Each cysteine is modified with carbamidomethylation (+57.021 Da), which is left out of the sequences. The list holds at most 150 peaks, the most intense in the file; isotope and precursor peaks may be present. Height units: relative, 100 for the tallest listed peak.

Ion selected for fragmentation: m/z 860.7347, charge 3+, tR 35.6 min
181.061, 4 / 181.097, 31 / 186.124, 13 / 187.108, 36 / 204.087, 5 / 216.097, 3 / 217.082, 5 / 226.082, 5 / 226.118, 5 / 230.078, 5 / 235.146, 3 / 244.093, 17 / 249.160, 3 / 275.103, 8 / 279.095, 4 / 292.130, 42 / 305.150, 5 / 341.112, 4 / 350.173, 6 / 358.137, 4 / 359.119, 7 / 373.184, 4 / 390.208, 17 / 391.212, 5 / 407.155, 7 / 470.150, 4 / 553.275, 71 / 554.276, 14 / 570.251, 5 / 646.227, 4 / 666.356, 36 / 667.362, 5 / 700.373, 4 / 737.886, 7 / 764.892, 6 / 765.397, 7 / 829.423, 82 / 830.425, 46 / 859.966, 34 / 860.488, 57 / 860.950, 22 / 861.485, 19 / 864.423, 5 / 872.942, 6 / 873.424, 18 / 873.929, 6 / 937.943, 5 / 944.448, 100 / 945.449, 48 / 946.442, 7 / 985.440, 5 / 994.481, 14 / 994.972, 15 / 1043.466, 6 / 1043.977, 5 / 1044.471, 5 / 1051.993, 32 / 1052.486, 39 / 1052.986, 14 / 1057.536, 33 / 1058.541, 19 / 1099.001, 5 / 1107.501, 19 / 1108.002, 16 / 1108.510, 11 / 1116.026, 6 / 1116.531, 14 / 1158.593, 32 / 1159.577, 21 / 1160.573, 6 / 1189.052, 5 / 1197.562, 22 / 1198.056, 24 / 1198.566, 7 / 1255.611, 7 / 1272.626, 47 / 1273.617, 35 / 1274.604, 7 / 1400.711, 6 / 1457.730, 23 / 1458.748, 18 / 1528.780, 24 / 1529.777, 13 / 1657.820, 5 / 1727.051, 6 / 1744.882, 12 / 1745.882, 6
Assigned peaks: internal GK = 186.124, b2+ = 187.108, internal NT = 216.097, internal ES = 217.082, internal DN = 230.078, internal QD = 244.093, internal YQ = 292.130, internal DNE-H2O = 341.112, b3+ = 350.173, internal QDN = 358.137, internal DNE = 359.119, y3-NH3+ = 373.184, y3+ = 390.208, y3+ 13C = 391.212, internal YQD = 407.155, y4+ = 553.275, y4+ 13C = 554.276, y5+ = 666.356, y5+ 13C = 667.362, y13++ = 764.892, y13++ 13C = 765.397, y6+ = 829.423, y6+ 13C = 830.425, y15-NH3++ = 864.423, y15++ = 872.942, y7+ = 944.448, y7+ 13C = 945.449, y17++ = 994.481, y18-NH3++ = 1043.466, y18++ = 1051.993, y18++ 13C = 1052.486, y18++ 13C2 = 1052.986, y8+ = 1057.536, y8+ 13C = 1058.541, y19-NH3++ = 1107.501, y19-NH3++ 13C = 1108.002, y19-NH3++ 13C2 = 1108.510, y19++ = 1116.026, y19++ 13C = 1116.531, y9+ = 1158.593, y20-NH3++ = 1189.052, y20++ = 1197.562, y20++ 13C = 1198.056, y20++ 13C2 = 1198.566, y10-NH3+ = 1255.611, y10+ = 1272.626, y11+ = 1400.711, y12+ = 1457.730, y13+ = 1528.780, y13+ 13C = 1529.777, y14+ = 1657.820, y15+ = 1744.882, y15+ 13C = 1745.882
Suggested sequence: SVYQDNESEAGKNTIDYIYNTR - 99%
Calculated monoisotopic mass: 2579.1776 Da | Intensity explained: 73% | Bond coverage: 17 of 21 | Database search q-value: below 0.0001 | Precursor neutral mass: 2579.182 Da

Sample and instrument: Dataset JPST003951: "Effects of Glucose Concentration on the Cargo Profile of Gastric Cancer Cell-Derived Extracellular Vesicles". Organism(s): Mus musculus. The study asks how glucose availability shapes the cargo of extracellular vesicles released by gastric cancer cells. GAN-KP mouse gastric cancer cells were cultured in normal glucose, high glucose or long-term high glucose (a model of chronic diabetes), and EVs from the conditioned media were profiled by proteomics and transcriptomics. Conditions of this sample: strain: GAN-KP gastric cancer cells; material: extracellular vesicles from conditioned medium. Protease used: trypsin. The peptides were measured on Q Exactive.